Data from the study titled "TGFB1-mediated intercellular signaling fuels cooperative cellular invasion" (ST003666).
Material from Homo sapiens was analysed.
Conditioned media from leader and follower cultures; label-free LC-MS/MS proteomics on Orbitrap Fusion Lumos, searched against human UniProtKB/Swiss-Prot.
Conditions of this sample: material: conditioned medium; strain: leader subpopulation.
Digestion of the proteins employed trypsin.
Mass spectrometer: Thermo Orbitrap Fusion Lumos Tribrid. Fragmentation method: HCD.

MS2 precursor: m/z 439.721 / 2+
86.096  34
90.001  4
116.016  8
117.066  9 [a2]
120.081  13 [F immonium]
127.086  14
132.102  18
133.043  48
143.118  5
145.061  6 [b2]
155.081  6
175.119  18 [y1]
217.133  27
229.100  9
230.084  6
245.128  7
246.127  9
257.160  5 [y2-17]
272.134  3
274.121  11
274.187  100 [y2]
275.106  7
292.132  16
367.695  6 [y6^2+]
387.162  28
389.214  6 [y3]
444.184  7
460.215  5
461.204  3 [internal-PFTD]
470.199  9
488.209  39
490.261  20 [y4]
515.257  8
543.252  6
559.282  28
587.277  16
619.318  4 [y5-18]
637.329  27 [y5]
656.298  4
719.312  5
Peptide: SGPFTDVR
P(correct): 99%
Formula: C38H59N11O13 | Cleavages seen: 6 of 7 | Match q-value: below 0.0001 | Source protein: Fibronectin (FN1, P02751) | Position in protein: 283-290 | Precursor neutral mass: 877.427 Da